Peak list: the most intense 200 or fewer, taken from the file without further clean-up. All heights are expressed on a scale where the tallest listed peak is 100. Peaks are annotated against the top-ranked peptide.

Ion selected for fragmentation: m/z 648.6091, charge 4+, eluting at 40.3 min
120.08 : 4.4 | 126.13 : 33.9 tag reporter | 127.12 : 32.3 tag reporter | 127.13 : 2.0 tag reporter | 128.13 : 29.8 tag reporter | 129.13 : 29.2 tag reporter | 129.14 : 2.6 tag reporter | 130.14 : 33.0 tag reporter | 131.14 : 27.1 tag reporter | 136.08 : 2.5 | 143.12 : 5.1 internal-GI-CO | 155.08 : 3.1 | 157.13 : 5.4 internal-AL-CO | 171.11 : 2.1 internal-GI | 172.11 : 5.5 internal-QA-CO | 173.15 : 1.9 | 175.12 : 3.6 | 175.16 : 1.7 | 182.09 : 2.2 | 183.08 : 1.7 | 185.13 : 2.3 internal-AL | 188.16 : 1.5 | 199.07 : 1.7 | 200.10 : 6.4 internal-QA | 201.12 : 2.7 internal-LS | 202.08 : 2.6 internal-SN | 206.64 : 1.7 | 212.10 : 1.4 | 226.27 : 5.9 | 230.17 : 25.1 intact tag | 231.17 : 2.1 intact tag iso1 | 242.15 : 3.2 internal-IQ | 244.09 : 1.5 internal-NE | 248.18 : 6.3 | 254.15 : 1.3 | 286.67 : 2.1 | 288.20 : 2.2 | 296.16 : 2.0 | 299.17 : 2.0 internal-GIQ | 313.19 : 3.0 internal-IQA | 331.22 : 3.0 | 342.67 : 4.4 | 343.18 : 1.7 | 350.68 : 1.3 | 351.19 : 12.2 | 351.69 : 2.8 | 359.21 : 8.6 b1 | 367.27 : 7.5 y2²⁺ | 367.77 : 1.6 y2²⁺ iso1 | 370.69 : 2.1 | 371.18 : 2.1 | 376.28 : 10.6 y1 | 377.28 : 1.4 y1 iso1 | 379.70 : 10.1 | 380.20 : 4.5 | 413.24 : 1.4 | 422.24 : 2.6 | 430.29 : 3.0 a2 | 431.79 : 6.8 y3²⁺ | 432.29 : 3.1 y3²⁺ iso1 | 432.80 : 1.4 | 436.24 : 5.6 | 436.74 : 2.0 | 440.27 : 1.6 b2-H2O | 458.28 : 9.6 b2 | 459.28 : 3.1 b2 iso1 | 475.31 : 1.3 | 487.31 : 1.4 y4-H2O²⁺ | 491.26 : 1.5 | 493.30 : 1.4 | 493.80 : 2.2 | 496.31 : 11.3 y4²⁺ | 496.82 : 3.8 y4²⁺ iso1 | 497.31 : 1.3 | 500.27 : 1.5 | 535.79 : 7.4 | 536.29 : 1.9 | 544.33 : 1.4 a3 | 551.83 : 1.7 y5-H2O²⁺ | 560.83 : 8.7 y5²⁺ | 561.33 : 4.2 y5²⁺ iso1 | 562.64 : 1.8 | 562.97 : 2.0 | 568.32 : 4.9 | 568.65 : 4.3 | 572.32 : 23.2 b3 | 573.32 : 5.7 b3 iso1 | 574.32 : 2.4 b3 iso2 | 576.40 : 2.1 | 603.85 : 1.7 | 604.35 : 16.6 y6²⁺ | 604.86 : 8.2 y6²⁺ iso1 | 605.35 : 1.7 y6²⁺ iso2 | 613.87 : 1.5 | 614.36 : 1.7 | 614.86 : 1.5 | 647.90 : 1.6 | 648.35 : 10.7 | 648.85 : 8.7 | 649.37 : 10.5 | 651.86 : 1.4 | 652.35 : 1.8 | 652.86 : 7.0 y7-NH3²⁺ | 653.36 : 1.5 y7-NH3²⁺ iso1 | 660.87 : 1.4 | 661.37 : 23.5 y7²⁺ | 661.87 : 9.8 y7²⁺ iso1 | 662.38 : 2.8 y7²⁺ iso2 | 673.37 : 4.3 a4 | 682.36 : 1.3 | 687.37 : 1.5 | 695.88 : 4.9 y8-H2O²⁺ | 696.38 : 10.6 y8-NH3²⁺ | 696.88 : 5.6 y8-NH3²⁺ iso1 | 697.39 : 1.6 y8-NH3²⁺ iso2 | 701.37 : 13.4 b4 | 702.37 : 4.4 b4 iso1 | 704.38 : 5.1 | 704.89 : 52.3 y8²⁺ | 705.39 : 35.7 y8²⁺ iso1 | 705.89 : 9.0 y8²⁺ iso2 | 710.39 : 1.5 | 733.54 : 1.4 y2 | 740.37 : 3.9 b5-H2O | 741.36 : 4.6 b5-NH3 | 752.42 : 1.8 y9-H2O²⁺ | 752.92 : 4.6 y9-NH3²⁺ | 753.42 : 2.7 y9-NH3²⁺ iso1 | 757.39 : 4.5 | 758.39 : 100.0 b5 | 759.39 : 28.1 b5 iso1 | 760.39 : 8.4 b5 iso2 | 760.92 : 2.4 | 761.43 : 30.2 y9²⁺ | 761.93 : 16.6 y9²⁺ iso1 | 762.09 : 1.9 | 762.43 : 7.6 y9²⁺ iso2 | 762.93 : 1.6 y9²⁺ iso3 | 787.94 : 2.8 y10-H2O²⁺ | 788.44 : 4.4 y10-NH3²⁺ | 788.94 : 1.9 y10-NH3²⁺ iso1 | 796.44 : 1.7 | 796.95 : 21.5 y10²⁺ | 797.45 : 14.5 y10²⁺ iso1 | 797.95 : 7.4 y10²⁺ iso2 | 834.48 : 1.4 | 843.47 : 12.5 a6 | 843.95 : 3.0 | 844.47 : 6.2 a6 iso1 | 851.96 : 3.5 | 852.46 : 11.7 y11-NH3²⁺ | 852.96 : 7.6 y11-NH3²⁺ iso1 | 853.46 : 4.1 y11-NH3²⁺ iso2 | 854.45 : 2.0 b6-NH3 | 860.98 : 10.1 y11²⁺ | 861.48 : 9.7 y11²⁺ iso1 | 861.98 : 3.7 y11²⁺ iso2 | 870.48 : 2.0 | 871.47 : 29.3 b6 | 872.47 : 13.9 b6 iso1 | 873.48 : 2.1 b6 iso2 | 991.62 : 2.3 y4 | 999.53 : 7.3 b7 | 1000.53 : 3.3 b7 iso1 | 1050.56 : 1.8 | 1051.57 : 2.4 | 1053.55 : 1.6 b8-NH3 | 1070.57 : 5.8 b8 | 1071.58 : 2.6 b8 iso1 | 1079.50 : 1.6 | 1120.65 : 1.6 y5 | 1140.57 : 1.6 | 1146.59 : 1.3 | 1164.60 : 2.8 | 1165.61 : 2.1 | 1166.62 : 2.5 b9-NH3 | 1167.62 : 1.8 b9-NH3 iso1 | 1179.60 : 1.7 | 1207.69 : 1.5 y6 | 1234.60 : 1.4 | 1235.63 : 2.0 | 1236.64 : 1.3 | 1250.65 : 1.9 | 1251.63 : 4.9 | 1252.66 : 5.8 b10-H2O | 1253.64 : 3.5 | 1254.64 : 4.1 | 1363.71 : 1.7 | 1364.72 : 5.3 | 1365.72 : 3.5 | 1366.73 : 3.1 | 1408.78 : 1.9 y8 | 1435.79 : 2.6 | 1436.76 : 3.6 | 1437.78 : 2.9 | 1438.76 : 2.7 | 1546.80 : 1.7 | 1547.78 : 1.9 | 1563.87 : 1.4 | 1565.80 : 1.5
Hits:
1. [+229.1629]-EVNEGIQALSNSEEEK[+229.1629]K[+229.1629] 99%
Mods: a TMT 6/10/11-plex tag on the N-terminus, a TMT 6/10/11-plex tag on K16 and a TMT 6/10/11-plex tag on K17
Molecular formula: C102[13C]12H190N25[15N]3O39
Monoisotopic mass: 2590.4059 Da
Error: +0.6 ppm
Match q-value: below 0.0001
Protein's organism: Homo sapiens

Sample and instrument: The biological source of the sample is Homo sapiens. Sample conditions: strain: SaOS-2; material: osteosarcoma cells; tmt mix: MST4 overexpression and empty vector control, three replicates each. Digested with trypsin. Mass spectrometer Orbitrap Fusion, fragmentation HCD.